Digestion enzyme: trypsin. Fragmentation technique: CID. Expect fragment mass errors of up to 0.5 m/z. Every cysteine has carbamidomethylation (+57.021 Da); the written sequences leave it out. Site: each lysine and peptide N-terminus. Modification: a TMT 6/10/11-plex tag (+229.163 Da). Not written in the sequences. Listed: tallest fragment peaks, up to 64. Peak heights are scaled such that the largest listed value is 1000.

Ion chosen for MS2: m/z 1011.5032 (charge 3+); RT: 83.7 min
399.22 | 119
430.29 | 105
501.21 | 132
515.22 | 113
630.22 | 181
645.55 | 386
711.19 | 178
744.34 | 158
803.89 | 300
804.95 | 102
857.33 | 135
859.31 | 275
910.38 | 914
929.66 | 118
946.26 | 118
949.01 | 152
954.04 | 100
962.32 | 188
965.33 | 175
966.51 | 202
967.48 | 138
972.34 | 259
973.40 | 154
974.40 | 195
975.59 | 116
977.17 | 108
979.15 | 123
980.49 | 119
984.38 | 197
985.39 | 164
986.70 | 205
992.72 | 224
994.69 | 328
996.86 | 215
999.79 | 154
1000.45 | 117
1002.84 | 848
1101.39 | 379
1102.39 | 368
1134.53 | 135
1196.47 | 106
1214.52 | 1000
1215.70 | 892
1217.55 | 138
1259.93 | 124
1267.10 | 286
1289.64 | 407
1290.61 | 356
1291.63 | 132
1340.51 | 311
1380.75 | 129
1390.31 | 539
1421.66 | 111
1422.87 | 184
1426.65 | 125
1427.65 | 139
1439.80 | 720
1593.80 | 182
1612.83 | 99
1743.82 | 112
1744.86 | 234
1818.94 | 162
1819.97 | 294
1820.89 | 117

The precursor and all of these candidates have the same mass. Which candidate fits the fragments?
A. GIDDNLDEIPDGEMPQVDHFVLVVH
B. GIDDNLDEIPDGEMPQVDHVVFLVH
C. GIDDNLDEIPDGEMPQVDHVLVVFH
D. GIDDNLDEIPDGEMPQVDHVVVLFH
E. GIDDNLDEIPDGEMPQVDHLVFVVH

The answer is E.

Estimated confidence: firm, 99%
Ions assigned: 501.21 [y4], 515.22 [b3], 630.22 [b4], 645.55 [y11 2+], 711.19 [y12 2+], 744.34 [b5], 803.89 [y14 2+], 857.33 [b6], 910.38 [y16 2+], 965.33 [y8], 966.51 [y17 2+], 972.34 [b7], 973.40 [b7 M+1], 1101.39 [b8], 1196.47 [b9-H2O], 1214.52 [b9], 1215.70 [b9 M+1], 1217.55 [b20 2+], 1259.93 [y22 2+], 1267.10 [b21 2+], 1289.64 [y11], 1290.61 [y11 M+1], 1340.51 [b22 2+], 1380.75 [b23-H2O 2+], 1426.65 [b11], 1427.65 [b11 M+1], 1612.83 [b13], 1743.82 [b14], 1818.94 [y16]